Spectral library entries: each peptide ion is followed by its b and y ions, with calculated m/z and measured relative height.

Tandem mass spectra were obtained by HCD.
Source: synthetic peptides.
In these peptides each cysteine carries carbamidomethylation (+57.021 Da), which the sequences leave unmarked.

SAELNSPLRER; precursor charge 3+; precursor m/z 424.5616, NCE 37
159.076 78 "b2" / 175.119 64 "y1" / 230.635 2 "y3(2+)" /
287.177 2 "y4(2+)" / 288.119 10 "b3" / 304.162 16 "y2" /
335.703 34 "y5(2+)" / 379.219 39 "y6(2+)" / 436.241 62 "y7(2+)" /
460.263 2 "y3" / 492.783 100 "y8(2+)" / 557.304 85 "y9(2+)" /
573.347 2 "y4" / 592.823 17 "y10(2+)" / 670.399 14 "y5" /
757.432 7 "y6" / 871.474 6 "y7" / 968.516 1 "b9"

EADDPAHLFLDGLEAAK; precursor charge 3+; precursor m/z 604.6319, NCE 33
147.113 21 "y1" / 201.087 12 "b2" / 218.150 25 "y2" /
266.160 1 "y5(2+)" / 289.187 41 "y3" / 418.230 32 "y4" /
531.314 10 "y5" / 588.335 71 "y6" / 607.332 46 "y11(2+)" /
642.851 7 "y12(2+)" / 691.377 64 "y13(2+)" / 703.362 100 "y7" /
748.891 15 "y14(2+)" / 806.404 19 "y15(2+)" / 816.446 52 "y8" /
833.391 3 "b16(2+)" / 841.923 5 "y16(2+)" / 963.515 59 "y9" /
996.442 1 "b9" / 1076.599 36 "y10" / 1213.658 5 "y11" /
1284.695 2 "y12" / 1394.659 1 "b13"

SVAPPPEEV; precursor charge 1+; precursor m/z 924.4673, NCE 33
187.108 3 "b2" / 247.129 1 "y2" / 258.145 2 "b3" /
355.198 2 "b4" / 376.171 1 "y3" / 452.250 2 "b5" /
473.224 19 "y4" / 570.277 100 "y5" / 667.330 91 "y6" /
738.367 4 "y7"

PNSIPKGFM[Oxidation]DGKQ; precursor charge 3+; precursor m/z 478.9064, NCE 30
147.076 100 "y1" / 212.103 38 "b2" / 275.171 5 "y2" /
299.135 30 "b3" / 332.193 18 "y3" / 412.219 9 "b4" /
421.232 3 "b8(2+)" / 447.220 8 "y4" / 463.724 7 "y8(2+)" /
512.250 100 "y9(2+)" / 568.792 8 "y10(2+)" / 594.255 5 "y5" /
612.308 17 "y11(2+)" / 669.330 37 "y12(2+)" / 741.324 4 "y6" /
798.345 20 "y7" / 926.440 3 "y8" / 1023.493 33 "y9"

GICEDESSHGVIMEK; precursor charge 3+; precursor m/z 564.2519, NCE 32
147.113 49 "y1" / 171.113 37 "b2" / 276.155 30 "y2" /
331.143 11 "b3" / 407.196 37 "y3" / 450.734 6 "y8(2+)" /
494.250 16 "y9(2+)" / 520.280 28 "y4" / 558.771 15 "y10(2+)" /
616.285 56 "y11(2+)" / 619.348 6 "y5" / 676.370 35 "y6" /
680.806 40 "y12(2+)" / 760.821 100 "y13(2+)" / 813.429 20 "y7" /
900.461 15 "y8" / 987.493 22 "y9" / 1231.562 16 "y11" /
1360.605 2 "y12"

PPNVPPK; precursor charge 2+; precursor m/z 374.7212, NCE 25
147.113 11 "y1" / 195.113 4 "b2" / 244.166 28 "y2" /
309.156 7 "b3" / 326.195 64 "y6(2+)" / 341.218 67 "y3" /
408.224 100 "b4" / 440.287 7 "y4" / 505.277 32 "b5" /
554.330 10 "y5" / 602.330 3 "b6" / 651.382 93 "y6"

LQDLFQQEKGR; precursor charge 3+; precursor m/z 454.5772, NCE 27
175.119 1 "y1" / 232.140 6 "y2" / 242.150 16 "b2" /
357.177 7 "b3" / 360.235 6 "y3" / 446.735 31 "y7(2+)" /
489.278 7 "y4" / 503.277 20 "y8(2+)" / 560.791 100 "y9(2+)" /
617.337 16 "y5" / 624.820 23 "y10(2+)" / 745.388 9 "b6" /
892.464 6 "y7"

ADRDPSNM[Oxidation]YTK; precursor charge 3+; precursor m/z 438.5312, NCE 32
147.113 28 "y1" / 172.090 1 "b3(2+)" / 187.071 4 "b2" /
229.603 33 "b4(2+)" / 248.160 27 "y2" / 278.130 10 "b5(2+)" /
279.633 1 "y4(2+)" / 321.646 9 "b6(2+)" / 343.172 9 "b3" /
378.667 3 "b7(2+)" / 411.224 21 "y3" / 428.697 3 "y7(2+)" /
452.185 3 "b8(2+)" / 458.199 100 "b4" / 555.252 11 "b5" /
558.259 17 "y4" / 564.261 5 "y9(2+)" / 621.775 10 "y10(2+)" /
642.284 16 "b6" / 672.302 25 "y5" / 756.327 12 "b7" /
759.334 7 "y6" / 856.387 1 "y7" / 903.362 2 "b8"

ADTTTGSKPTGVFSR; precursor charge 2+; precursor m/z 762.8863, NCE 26
175.119 6 "y1" / 262.151 4 "y2" / 288.119 4 "b3" /
389.167 4 "b4" / 409.219 6 "y3" / 518.283 8 "y10(2+)" /
547.236 4 "b6" / 565.309 4 "y5" / 568.807 18 "y11(2+)" /
619.330 14 "y12(2+)" / 634.268 9 "b7" / 669.854 68 "y13(2+)" /
727.368 5 "y14(2+)" / 762.363 100 "b8" / 891.505 16 "y8" /
978.537 14 "y9" / 1035.558 26 "y10" / 1136.606 14 "y11" /
1237.654 4 "y12"

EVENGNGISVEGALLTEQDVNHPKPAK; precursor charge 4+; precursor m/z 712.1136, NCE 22
147.113 1 "y1" / 229.118 13 "b2" / 315.203 4 "y3" /
358.161 2 "b3" / 472.204 3 "b4" / 492.932 6 "y13(3+)" /
503.277 2 "y9(2+)" / 530.626 5 "y14(3+)" / 540.350 4 "y5" /
554.305 2 "y15(3+)" / 567.307 8 "y10(2+)" / 573.313 5 "y16(3+)" /
616.327 8 "y17(3+)" / 631.828 19 "y11(2+)" / 643.268 3 "b6" /
649.350 9 "y18(3+)" / 678.360 20 "y19(3+)" / 682.352 79 "y12(2+)" /
700.290 19 "b7" / 716.055 2 "y20(3+)" / 735.062 4 "y21(3+)" /
738.894 74 "y13(2+)" / 773.076 3 "y22(3+)" / 792.084 3 "y23(3+)" /
795.436 35 "y14(2+)" / 813.374 12 "b8" / 830.098 4 "y24(3+)" /
830.954 17 "y15(2+)" / 859.465 100 "y16(2+)" / 873.112 9 "y25(3+)" /
900.406 9 "b9" / 923.987 68 "y17(2+)" / 973.521 17 "y18(2+)" /
999.474 3 "b10" / 1017.037 66 "y19(2+)" / 1073.579 2 "y20(2+)" /
1102.089 3 "y21(2+)" / 1128.517 1 "b11" / 1185.538 3 "b12" /
1187.622 1 "y23(2+)" / 1256.575 6 "b13" / 1369.659 3 "b14"

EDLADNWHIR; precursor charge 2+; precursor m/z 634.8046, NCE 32
175.119 37 "y1" / 245.077 73 "b2" / 288.203 35 "y2" /
358.161 19 "b3" / 363.196 8 "y5(2+)" / 420.709 11 "y6(2+)" /
425.262 50 "y3" / 429.198 2 "b4" / 456.228 20 "y7(2+)" /
512.770 19 "y8(2+)" / 544.225 2 "b5" / 570.283 6 "y9(2+)" /
611.341 33 "y4" / 658.268 2 "b6" / 725.384 61 "y5" /
840.411 89 "y6" / 844.347 2 "b7" / 911.448 100 "y7" /
981.406 3 "b8" / 1024.532 22 "y8" / 1139.559 5 "y9"

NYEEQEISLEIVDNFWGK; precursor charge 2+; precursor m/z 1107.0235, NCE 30
147.113 8 "y1" / 204.134 29 "y2" / 278.114 62 "b2" /
390.214 55 "y3" / 407.156 48 "b3" / 536.199 23 "b4" /
537.282 21 "y4" / 651.325 44 "y5" / 664.257 8 "b5" /
766.352 56 "y6" / 793.300 47 "b6" / 865.420 58 "y7" /
906.384 8 "b7" / 978.504 43 "y8" / 1107.547 79 "y9" /
1220.631 26 "y10" / 1307.663 100 "y11" / 1420.747 43 "y12" /
1549.790 22 "y13" / 1677.848 8 "y14"

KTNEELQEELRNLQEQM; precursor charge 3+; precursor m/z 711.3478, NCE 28
150.058 48 "y1" / 230.150 2 "b2" / 278.117 20 "y2" /
344.193 2 "b3" / 358.185 1 "b6(2+)" / 407.159 7 "y3" /
422.214 6 "b7(2+)" / 473.235 2 "b4" / 486.735 5 "b8(2+)" /
535.218 2 "y4" / 551.257 3 "b9(2+)" / 602.278 12 "b5" /
685.849 14 "b11(2+)" / 715.362 15 "b6" / 742.871 24 "b12(2+)" /
799.413 56 "b13(2+)" / 843.421 10 "b7" / 863.442 100 "b14(2+)" /
918.446 3 "y7" / 927.963 61 "b15(2+)" / 972.463 5 "b8" /
991.993 27 "b16(2+)" / 1101.506 4 "b9"